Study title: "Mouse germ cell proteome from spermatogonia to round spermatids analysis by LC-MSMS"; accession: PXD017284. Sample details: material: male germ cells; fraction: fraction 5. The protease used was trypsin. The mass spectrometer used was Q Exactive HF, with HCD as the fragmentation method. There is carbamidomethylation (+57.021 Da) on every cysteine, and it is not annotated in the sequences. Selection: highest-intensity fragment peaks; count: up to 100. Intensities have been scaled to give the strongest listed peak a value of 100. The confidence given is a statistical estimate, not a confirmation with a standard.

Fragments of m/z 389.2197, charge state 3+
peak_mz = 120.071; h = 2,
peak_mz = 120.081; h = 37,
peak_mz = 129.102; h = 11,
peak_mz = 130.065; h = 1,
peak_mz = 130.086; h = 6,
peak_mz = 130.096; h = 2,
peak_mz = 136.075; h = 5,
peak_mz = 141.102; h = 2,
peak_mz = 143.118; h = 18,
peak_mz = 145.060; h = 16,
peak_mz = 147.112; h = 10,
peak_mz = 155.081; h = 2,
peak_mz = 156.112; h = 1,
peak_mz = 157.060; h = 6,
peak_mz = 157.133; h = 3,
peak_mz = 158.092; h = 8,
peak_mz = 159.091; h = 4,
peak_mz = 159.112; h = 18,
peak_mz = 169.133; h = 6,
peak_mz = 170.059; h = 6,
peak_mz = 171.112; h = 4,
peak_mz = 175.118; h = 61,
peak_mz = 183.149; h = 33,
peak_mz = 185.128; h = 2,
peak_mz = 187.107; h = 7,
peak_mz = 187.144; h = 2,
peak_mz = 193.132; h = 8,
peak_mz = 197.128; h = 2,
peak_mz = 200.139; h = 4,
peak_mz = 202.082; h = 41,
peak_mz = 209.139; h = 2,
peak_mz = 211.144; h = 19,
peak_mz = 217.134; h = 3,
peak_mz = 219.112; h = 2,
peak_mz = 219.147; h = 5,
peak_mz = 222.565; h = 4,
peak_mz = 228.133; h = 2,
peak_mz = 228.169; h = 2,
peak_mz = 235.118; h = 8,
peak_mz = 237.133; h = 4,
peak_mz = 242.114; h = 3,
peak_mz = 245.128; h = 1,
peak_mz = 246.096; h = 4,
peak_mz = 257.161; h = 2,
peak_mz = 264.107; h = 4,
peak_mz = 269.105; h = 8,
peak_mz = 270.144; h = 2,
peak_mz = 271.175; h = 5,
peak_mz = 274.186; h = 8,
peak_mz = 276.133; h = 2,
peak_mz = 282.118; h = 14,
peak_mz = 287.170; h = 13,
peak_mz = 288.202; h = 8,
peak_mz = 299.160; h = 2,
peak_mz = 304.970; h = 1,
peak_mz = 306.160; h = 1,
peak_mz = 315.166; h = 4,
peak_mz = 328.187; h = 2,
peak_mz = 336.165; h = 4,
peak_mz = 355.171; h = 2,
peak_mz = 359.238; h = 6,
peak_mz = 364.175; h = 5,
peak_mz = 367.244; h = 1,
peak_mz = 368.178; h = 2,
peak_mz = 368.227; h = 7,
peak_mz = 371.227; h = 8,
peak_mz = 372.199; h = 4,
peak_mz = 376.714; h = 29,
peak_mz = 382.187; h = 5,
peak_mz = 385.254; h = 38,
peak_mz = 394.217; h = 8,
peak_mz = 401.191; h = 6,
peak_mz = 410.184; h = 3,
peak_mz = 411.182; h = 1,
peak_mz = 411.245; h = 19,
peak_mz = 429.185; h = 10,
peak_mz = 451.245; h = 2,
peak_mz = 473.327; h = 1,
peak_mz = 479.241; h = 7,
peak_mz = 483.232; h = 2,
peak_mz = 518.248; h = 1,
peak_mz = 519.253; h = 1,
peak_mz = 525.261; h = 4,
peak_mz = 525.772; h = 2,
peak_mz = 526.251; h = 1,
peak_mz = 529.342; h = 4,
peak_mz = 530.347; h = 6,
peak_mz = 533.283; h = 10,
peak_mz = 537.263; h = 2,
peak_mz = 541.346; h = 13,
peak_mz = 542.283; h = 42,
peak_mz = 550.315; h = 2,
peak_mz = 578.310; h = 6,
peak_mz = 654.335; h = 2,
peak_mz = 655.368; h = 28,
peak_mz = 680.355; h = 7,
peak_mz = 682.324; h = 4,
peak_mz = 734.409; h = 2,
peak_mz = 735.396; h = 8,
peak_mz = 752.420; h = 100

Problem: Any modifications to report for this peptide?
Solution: Negative.

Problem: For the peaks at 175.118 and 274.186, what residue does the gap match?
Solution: Here the gap is 99.068, a match for valine (V) with its residue mass of 99.068.

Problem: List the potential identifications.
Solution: VSGGLPLMHVR (secure)

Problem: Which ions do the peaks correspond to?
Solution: y6 = 752.420 | y1 = 175.118 | y4 = 542.283 | int. SGG = 202.082 | y6²⁺ = 376.714 | y5 = 655.368 | y3 = 411.245 | a2 = 159.112 | y1-NH3 = 158.092 | y6-NH3 = 735.396 | y3-NH3 = 394.217 | y2 = 274.186 | b2 = 187.107 | int. PLMH = 479.241 | int. PLMHV = 578.310 | int. LMH = 382.187 | int. SGGL = 315.166 | y4-NH3 = 525.261 | y5²⁺ = 328.187 | int. GGL = 228.133 | y2-NH3 = 257.161

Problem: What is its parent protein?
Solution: Intermembrane lipid transfer protein VPS13C (Vps13c, Q8BX70), residues 805 to 815.

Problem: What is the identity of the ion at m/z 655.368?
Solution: That peak, m/z 655.368, is y5: the last 5 residues (LMHVR), charge 1+.